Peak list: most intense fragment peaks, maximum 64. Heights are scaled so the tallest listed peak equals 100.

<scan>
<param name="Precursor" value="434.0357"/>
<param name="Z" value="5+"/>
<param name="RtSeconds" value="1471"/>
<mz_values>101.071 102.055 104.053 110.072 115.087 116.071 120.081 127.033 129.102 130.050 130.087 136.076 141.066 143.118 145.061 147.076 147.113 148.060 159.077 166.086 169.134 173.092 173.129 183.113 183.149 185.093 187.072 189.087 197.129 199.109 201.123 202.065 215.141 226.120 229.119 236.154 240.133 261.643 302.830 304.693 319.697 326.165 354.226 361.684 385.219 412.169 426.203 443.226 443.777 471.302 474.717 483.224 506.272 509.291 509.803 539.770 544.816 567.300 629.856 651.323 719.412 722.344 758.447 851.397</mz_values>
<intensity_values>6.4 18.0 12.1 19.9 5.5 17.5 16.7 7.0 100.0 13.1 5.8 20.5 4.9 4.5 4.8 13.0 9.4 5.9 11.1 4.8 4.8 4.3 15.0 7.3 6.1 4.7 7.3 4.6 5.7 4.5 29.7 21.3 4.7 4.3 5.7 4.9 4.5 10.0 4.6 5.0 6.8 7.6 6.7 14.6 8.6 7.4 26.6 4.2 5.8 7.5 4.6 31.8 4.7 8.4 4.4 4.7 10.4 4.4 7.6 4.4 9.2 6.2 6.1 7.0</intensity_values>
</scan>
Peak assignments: 147.076 [y(1) +Q], 758.447 [y(7)], 443.777 [y(8)(2+) +K], 509.291 [y(9)(2+) +M], 544.816 [y(10)(2+) +A], 261.643 [b(4)(2+)], 651.323 [b(5) +E], 326.165 [b(5)(2+)], 722.344 [b(6) +A], 361.684 [b(6)(2+)], 851.397 [b(7) +E], 426.203 [b(7)(2+)], 483.224 [b(8)(2+) +N], 539.770 [b(9)(2+) +L], 130.050 [y(1)-NH3], 474.717 [b(8)-NH3(2+)], 385.219 [int. RLD], 101.071 [imm. Q], 102.055 [imm. E], 104.053 [imm. M], 110.072 [imm. H]
Best hit: HRLDEAENLAMKGGKKQLQ
Confidence: near certain
Chemical formula: C91H156N30O29S | Calculated monoisotopic mass: 2165.1375 Da | Precursor error: +2.1 ppm | Bonds covered: 10 of 18 | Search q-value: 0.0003

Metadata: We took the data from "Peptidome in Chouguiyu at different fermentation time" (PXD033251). Species: Siniperca chuatsi. The sample: material: fermented fish (Chouguiyu); treatment: spontaneous fermentation; time: 8 days fermentation; extract: peptide extract (0.01 M HCl, ethanol deproteinised). A protease was not used on the sample before the peptides were measured. MS/MS on Q Exactive HF, fragmentation by HCD.